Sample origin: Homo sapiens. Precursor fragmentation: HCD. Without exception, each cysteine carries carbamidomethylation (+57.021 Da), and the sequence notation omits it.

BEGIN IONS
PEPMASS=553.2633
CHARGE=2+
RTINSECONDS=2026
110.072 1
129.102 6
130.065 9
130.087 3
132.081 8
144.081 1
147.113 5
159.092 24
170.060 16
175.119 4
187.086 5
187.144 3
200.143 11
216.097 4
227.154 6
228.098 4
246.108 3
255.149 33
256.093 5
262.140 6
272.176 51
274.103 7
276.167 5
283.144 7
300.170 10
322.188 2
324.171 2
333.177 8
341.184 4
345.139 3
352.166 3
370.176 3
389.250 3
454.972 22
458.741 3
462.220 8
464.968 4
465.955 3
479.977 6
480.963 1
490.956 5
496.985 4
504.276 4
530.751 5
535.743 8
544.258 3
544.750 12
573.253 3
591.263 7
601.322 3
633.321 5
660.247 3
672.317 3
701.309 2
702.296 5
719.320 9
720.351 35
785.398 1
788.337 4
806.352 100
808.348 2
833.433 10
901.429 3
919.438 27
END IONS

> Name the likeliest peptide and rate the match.
1. WLSQEEADK	almost certain, 99%

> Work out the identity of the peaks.
| m/z | ion |
|---|---|
| 129.102 | y1-H2O |
| 130.087 | y1-NH3 |
| 147.113 | y1 |
| 159.092 | imm. W |
| 216.097 | int(SQ) |
| 262.140 | y2 |
| 272.176 | a2 |
| 300.170 | b2 |
| 333.177 | y3 |
| 345.139 | int(SQE) |
| 462.220 | y4 |
| 544.258 | precursor-H2O 2+ |
| 544.750 | precursor-NH3 2+ |
| 573.253 | y5-H2O |
| 591.263 | y5 |
| 701.309 | y6-H2O |
| 702.296 | y6-NH3 |
| 719.320 | y6 |
| 788.337 | y7-H2O |
| 806.352 | y7 |
| 901.429 | y8-H2O |
| 919.438 | y8 |

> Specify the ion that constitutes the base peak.
You are looking at y7 at m/z 806.352, which corresponds to the last 7 residues (SQEEADK), charge 1+.

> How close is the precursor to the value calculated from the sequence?
Taking 553.2617 as the calculated m/z, the error equals +3.0 ppm.